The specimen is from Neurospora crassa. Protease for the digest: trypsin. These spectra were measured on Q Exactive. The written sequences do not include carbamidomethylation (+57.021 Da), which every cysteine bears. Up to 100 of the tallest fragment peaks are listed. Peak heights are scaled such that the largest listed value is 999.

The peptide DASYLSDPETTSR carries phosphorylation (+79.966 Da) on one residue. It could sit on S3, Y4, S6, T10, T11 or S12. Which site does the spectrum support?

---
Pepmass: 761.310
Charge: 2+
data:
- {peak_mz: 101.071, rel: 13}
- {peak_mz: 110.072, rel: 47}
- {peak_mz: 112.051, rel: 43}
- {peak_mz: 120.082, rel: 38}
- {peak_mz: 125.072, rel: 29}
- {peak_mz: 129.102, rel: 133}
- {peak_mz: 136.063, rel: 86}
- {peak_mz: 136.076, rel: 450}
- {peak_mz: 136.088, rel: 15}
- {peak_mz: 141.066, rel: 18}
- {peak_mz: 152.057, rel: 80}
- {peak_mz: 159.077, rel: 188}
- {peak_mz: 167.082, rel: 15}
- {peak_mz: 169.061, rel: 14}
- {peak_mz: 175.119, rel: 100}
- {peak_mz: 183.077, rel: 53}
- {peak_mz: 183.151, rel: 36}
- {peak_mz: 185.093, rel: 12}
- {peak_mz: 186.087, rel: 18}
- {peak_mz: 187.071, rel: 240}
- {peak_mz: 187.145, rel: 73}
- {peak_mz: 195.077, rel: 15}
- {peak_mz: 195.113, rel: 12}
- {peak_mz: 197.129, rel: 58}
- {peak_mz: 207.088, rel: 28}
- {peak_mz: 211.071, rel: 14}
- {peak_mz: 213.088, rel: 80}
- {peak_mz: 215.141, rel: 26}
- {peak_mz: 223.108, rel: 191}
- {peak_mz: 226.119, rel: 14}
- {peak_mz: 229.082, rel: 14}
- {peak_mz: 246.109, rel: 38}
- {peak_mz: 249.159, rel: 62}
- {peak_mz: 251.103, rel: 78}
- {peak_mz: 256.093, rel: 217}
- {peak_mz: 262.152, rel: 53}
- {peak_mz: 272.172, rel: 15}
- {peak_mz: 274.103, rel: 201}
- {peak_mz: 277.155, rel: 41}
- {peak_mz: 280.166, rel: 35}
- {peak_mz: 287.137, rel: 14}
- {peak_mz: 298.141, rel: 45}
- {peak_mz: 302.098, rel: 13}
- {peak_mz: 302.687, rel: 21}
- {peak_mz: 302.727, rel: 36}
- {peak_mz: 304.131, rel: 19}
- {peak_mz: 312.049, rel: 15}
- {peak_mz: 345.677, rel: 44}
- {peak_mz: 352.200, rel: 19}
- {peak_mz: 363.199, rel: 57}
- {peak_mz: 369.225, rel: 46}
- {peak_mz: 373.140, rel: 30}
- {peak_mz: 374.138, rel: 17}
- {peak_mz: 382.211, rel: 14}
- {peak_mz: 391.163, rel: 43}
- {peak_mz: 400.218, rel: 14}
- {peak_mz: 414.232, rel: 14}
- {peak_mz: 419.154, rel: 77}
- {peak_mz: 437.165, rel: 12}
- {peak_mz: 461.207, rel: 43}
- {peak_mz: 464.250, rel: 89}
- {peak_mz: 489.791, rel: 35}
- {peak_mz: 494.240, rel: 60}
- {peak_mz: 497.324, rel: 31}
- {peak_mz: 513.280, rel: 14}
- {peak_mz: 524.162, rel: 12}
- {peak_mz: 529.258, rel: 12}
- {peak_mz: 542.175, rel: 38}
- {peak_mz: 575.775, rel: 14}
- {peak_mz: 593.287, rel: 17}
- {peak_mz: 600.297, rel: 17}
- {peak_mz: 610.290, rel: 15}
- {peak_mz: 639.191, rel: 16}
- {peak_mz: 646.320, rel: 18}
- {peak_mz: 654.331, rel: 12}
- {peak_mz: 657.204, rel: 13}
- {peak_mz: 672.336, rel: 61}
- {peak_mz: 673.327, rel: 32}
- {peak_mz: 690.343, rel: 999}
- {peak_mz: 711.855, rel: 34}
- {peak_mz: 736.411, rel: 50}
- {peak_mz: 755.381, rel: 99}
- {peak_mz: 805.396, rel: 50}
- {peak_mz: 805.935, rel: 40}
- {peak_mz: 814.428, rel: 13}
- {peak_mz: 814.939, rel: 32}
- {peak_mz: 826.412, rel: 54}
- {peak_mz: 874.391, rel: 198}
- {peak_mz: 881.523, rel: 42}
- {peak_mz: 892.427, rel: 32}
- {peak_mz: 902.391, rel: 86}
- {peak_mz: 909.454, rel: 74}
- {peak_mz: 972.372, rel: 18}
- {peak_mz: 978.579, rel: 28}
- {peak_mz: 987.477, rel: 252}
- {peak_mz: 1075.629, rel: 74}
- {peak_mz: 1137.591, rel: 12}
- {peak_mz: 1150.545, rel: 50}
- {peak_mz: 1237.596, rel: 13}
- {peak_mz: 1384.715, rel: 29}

The site that agrees with b4 at 437.165 and y8 at 972.372 is S6 and not Y4. S6 fits b3 at 274.103, b4 at 437.165 and y8 at 972.372; the alternative, S3, fails to. Checked against y6 2+ at 345.677, y4 at 464.250 and y6 at 690.343: S6 fits, no fit for T10. S6 is the modified position, so the peptide reads DASYLS(+79.97)DPETTSR.

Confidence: 99%
Assigned peaks: 690.343 y6 | 136.076 immonium Y | 987.477 y9-H3PO4 | 187.071 b2 | 256.093 b3-H2O | 274.103 b3 | 874.391 y8-H3PO4 | 223.108 internal SY-CO | 159.077 a2 | 175.119 y1 | 464.250 y4 | 213.088 internal DP | 251.103 internal SY | 419.154 b4-H2O | 249.159 internal YL-CO | 672.336 y6-H2O | 494.240 y9-H3PO4 2+ | 363.199 y3 | 262.152 y2 | 1150.545 y10-H3PO4 | 345.677 y6 2+ | 277.155 internal YL | 246.109 a3 | 673.327 y6-NH3 | 972.372 y8 | 593.287 y5 | 169.061 b2-H2O | 575.775 y10-H3PO4 2+ | 185.093 internal DP-CO | 437.165 b4